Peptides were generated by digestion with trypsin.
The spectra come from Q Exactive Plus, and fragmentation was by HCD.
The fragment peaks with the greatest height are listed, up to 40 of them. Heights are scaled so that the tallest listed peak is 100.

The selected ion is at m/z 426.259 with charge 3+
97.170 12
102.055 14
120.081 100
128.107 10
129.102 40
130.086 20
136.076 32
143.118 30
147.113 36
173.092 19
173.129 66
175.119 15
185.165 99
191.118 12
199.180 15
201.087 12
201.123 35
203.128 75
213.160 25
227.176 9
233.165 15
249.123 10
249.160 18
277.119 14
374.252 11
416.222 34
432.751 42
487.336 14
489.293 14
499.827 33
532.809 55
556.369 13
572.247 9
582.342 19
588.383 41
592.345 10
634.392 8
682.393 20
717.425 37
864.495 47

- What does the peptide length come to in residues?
  The peptide has 11 residues.

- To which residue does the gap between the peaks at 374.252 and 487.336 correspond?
  Gap 113.084: leucine or isoleucine (L/I), residue mass 113.084.

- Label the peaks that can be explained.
  147.11 = y1 +K, 374.25 = y3 +AR, 487.34 = y4 +L, 588.38 = y5 +T, 717.43 = y6 +E, 864.50 = y7 +F, 432.75 = y7^2, 489.29 = y8^2 +L, 532.81 = y9^2 +S, 582.34 = y10^2 +V, 213.16 = b2 +LV, 129.10 = y1-18, 130.09 = y1-17, 185.17 = a2, 173.13 = internal-SL-28, 201.12 = internal-SL, 249.12 = internal-FE-28, 277.12 = internal-FE, 102.06 = Imm-E, 120.08 = Imm-F

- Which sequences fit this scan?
  LVSLFETLARK (confidence 0.99)

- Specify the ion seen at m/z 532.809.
  The peak at m/z 532.809 comes from y9^2, that is, the last 9 residues (SLFETLARK), charge 2+.

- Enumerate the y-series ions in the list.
  y1, y3, y4, y5, y6, y7, y8, y9 and y10.